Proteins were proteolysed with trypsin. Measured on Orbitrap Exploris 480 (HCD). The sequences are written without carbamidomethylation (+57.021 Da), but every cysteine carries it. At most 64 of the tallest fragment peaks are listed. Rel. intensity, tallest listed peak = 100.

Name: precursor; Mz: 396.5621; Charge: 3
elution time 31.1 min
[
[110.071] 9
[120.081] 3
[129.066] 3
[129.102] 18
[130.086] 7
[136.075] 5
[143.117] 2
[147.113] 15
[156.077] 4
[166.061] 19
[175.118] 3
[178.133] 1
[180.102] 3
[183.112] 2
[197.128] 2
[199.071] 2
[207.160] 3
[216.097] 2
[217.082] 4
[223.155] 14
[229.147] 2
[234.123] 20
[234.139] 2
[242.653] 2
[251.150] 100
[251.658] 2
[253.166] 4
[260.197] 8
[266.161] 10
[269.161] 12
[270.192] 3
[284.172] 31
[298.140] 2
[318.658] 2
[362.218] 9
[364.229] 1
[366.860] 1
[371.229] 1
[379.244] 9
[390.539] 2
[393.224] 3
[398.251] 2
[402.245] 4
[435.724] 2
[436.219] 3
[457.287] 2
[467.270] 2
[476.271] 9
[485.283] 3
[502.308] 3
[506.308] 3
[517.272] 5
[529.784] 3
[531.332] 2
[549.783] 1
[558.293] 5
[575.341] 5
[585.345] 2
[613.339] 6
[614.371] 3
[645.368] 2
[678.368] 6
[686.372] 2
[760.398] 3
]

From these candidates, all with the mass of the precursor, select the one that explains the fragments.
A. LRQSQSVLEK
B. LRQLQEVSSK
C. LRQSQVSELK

C

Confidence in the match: 99%
Ions assigned:
147.113 → y1
260.197 → y2
476.271 → y4
575.341 → y5
270.192 → b2
398.251 → b3
485.283 → b4
613.339 → b5
129.102 → y1-H2O
130.086 → y1-NH3
371.229 → y3-H2O
686.372 → y6-NH3
253.166 → b2-NH3
467.270 → b4-H2O
234.139 → b4-H2O 2+
457.287 → a4
585.345 → a5